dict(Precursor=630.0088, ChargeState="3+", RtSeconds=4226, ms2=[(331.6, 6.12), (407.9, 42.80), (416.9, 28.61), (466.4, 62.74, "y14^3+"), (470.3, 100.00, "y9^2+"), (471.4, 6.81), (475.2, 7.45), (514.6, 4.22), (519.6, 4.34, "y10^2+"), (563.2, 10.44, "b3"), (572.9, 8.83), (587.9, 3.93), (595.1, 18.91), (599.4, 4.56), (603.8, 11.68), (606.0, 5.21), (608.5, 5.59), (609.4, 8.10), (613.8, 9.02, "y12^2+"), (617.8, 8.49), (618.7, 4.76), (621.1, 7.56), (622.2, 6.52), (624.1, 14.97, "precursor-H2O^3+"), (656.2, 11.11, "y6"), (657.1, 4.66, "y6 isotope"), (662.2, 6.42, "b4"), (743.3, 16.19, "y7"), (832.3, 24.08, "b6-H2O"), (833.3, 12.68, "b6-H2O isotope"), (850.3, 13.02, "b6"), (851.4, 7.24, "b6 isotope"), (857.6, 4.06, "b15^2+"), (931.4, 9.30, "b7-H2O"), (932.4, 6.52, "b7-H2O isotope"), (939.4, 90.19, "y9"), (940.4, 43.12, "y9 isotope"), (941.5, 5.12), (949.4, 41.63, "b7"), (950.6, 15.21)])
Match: [+229.1629]-DFAVSTVPVSGSSHLR
Assignment confidence: almost certain, 99%
PTMs: a TMT 6/10/11-plex tag on the N-terminus; Formula: C80[13C]4H135N22[15N]O26; Monoisotopic mass: 1887.0053 Da; Precursor mass error: -0.4 ppm; Matched intensity: 70%; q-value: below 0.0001; Species: Mus musculus

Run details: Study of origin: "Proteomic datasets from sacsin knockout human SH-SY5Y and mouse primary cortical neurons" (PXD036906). Species of origin: Mus musculus. Proteolytic enzyme: trypsin. Fragment ions were generated by CID. Fragment masses are of low resolution, good to about 0.5 m/z.